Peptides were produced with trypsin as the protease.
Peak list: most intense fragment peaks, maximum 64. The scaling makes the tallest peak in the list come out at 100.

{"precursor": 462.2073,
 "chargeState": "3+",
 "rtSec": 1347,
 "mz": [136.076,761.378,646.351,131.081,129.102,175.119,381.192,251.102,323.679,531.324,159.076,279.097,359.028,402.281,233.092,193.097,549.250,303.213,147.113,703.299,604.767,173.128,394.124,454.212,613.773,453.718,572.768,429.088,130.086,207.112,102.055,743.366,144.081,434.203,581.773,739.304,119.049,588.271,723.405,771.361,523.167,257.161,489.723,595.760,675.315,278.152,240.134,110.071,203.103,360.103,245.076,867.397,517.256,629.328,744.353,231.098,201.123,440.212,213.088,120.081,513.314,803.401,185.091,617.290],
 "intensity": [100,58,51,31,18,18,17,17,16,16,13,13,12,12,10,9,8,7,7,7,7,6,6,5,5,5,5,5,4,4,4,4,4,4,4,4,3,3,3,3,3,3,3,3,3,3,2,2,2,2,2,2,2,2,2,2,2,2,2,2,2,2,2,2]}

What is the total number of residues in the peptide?
12 residues.

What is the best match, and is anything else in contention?
SAETEKEM[Oxidation]ANMK
Match confidence: 95%
Lower-ranked matches: none

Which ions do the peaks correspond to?
imm. E	102.055
y1-H2O	129.102
y1-NH3	130.086
a2	131.081
y1	147.113
b2	159.076
y2	278.152
y7++	434.203
y8-H2O++	489.723
y9++	549.250
y10-CH4SO++	581.773
y10-H2O++	604.767
y10++	613.773
y6-CH4SO	675.315
y6	739.304
y7-CH4SO	803.401
y7	867.397
Looks chimeric with: YDDEVKR [z=2] - y1 175.119, b2 279.097, y2 303.213, b3 394.124, y3 402.281, b4 523.167, y4 531.324, y5 646.351, y6 761.378